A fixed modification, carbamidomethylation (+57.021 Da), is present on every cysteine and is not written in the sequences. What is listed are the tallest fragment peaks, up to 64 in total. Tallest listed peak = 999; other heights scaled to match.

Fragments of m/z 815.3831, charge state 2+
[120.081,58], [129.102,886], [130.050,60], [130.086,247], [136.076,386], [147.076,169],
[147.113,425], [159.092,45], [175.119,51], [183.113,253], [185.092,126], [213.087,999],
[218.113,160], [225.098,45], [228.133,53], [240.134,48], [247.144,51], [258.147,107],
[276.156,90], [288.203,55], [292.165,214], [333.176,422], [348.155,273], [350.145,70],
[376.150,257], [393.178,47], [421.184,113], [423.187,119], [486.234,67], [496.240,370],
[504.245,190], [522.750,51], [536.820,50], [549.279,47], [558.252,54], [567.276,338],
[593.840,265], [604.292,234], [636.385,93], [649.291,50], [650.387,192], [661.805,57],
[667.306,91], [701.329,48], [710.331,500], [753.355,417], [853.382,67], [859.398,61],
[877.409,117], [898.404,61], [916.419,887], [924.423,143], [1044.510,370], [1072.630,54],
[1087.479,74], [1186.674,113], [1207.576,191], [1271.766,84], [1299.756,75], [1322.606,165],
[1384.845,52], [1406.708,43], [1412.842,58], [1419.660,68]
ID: [Gln->pyro-Glu]-QVPDYKYWAYGEK
Confidence: 99%
Mods: cyclisation to pyroglutamate on the N-terminus
Elemental formula: C79H104N16O22
Calculated mass: 1628.7511 Da
Mass error: +0.3 ppm
Bonds covered: 11 of 12
Residues whose order the peaks leave open: Q1-V2
Peaks accounted for: {"129.102": "y1-H2O+", "130.086": "y1-NH3+", "136.076": "imm(Y)", "147.113": "y1+", "159.092": "imm(W)", "183.113": "a2+", "185.092": "int(PD-CO)", "213.087": "int(PD)", "258.147": "y2-H2O+", "276.156": "y2+", "292.165": "int(YK)", "333.176": "y3+", "376.150": "int(PDY)", "421.184": "int(YWA)", "423.187": "b4+", "496.240": "y4+", "504.245": "int(PDYK)", "549.279": "int(KYWA)", "567.276": "y5+", "604.292": "y9++", "649.291": "b10++", "661.805": "y10++", "667.306": "int(PDYKY)", "701.329": "y11-H2O++", "710.331": "y11++", "753.355": "y6+", "853.382": "int(PDYKYW)", "859.398": "b7-H2O+", "877.409": "b7+", "898.404": "y7-H2O+", "916.419": "y7+", "1044.510": "y8+", "1207.576": "y9+", "1322.606": "y10+", "1419.660": "y11+"}

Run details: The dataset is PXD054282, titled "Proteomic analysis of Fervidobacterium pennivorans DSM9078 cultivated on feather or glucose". The sample material stems from Fervidobacterium pennivorans DSM 9078. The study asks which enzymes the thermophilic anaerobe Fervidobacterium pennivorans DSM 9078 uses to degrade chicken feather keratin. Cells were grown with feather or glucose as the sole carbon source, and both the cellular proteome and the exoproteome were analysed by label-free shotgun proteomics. Conditions of this sample: strain: DSM 9078; genome: CP003260. Digestion was done with trypsin. Instrument | Orbitrap Exploris 480.